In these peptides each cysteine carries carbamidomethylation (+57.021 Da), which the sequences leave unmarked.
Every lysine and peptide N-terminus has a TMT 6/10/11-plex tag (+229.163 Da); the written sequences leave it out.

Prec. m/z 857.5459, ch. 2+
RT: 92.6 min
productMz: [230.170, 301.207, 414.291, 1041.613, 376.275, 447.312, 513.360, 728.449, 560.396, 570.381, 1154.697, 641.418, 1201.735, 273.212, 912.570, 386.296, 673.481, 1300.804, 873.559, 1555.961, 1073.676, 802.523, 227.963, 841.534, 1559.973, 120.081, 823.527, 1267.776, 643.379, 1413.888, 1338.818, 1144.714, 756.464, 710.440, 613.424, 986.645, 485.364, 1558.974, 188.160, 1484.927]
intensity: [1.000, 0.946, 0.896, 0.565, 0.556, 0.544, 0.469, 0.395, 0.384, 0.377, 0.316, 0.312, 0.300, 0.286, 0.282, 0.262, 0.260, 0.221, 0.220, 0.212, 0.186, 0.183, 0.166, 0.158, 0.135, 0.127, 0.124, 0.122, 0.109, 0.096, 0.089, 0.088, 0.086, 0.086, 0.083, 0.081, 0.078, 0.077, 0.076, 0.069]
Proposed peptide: AIVGASLAEILAK (0.99)
Chemical formula: C73[13C]8H142N16[15N]2O21 | Calculated monoisotopic mass: 1713.0806 Da | Error: -2.0 ppm | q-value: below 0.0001 | Taxon: Drosophila melanogaster | Stretches of unproven order: none
Annotated peaks:
* 230.170 = intact tag
* 273.212 = a1
* 301.207 = b1
* 376.275 = y1
* 386.296 = a2
* 414.291 = b2
* 447.312 = y2
* 485.364 = a3
* 513.360 = b3
* 560.396 = y3
* 570.381 = b4
* 613.424 = a5
* 641.418 = b5
* 673.481 = y4
* 710.440 = b6-H2O
* 728.449 = b6
* 802.523 = y5
* 823.527 = b7-H2O
* 841.534 = b7
* 873.559 = y6
* 912.570 = b8
* 986.645 = y7
* 1041.613 = b9
* 1073.676 = y8
* 1144.714 = y9
* 1154.697 = b10
* 1201.735 = y10
* 1267.776 = b11
* 1300.804 = y11
* 1338.818 = b12
* 1413.888 = y12

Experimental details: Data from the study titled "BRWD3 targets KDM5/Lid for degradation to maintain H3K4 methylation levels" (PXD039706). The sample analysed here came from Drosophila melanogaster. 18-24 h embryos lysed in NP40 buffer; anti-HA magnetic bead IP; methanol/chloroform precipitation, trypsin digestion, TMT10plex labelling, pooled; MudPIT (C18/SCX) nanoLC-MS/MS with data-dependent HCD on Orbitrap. Sample conditions: material: embryos; time: 18-24 h after egg laying; extract: anti-HA immunoprecipitation; mixed conditions: BRWD3-HA IP and Oregon-R control IP, 3 replicates each. Proteolysis was carried out with trypsin. Instrument: Orbitrap Fusion (fragmentation by HCD).